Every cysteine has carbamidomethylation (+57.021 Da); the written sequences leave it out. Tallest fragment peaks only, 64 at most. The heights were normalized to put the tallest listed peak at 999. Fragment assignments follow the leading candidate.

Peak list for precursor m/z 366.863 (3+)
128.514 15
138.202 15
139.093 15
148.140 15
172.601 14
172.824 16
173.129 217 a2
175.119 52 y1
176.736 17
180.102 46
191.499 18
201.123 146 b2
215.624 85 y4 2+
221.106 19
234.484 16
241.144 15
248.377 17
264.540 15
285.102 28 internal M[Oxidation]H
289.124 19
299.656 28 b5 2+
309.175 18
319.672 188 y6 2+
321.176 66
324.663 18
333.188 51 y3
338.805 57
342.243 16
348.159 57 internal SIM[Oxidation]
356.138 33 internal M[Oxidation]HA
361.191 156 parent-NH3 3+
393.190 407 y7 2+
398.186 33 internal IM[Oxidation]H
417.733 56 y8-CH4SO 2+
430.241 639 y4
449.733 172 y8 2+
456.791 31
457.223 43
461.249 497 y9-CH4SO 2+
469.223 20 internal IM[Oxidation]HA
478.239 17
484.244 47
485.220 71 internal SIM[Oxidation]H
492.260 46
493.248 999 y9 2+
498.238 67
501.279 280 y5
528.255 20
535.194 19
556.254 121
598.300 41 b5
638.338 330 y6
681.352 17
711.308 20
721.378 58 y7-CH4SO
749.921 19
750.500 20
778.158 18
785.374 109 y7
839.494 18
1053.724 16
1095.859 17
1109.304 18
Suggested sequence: LSIM[Oxidation]HAPSAR
Assignment confidence: almost certain, 99%
Matched intensity: 82%
From protein: Acetyl-CoA hydrolase (ACH1, P32316)
Position in protein: 406-415
Measured neutral mass: 1097.567 Da

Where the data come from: Taxonomy: Saccharomyces cerevisiae. The study maps lysine succinylation of proteins in purified mitochondria of Saccharomyces cerevisiae. Mitoplasts from wild type and an LSC1 deletion strain (succinyl-CoA ligase subunit) were analysed in biological triplicates, with anti-succinyllysine enrichment and a protein background aliquot. Sample conditions: material: mitochondria (mitoplasts); genotype: wild type; extract: anti-succinyllysine enrichment. Digestion was done with trypsin. Note that the data were acquired on LTQ Orbitrap Elite with HCD fragmentation.